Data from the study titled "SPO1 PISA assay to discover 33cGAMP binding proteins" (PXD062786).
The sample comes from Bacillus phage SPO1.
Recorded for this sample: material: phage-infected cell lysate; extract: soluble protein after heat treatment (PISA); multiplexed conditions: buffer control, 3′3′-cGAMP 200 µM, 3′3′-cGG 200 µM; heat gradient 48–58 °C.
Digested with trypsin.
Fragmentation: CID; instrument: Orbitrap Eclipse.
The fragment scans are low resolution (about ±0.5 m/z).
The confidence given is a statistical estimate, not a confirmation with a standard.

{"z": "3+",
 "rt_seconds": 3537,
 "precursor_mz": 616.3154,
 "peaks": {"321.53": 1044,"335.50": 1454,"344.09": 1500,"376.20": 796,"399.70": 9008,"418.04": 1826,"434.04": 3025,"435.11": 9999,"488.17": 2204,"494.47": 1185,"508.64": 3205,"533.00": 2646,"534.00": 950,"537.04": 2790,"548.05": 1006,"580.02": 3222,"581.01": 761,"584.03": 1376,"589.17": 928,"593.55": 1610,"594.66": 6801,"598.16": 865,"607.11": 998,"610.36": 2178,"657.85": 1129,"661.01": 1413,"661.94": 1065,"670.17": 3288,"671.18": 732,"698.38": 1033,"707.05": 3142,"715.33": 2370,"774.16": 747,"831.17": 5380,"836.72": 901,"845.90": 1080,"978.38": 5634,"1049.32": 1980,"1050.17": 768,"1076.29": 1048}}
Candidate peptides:
1. (+304.21)-EVHQAFGLQDNER	99%
Modifications: a TMTpro tag on the N-terminus
Formula: C73[13C]7H124N22[15N]2O26
Calculated mass: 1845.9294 Da
Bond coverage: 10 of 12
Measured neutral mass: 1845.924 Da
Order not fixed by the main ion series: V2-H3, N11-E12
Marked peaks:
  335.50 b3++
  399.70 b4++
  418.04 y3
  434.04 b1
  435.11 b5++
  508.64 b6++
  533.00 y4
  534.00 y4 isotope
  537.04 b7++
  589.17 y10++
  593.55 b8++
  610.36 precursor-H2O+++
  657.85 b9++ or y11++
  661.01 y5
  670.17 b3
  671.18 b3 isotope
  698.38 y12-H2O++
  707.05 y12++
  715.33 b10++
  774.16 y6
  831.17 y7
  836.72 b12++
  978.38 y8
  1049.32 y9
  1050.17 y9 isotope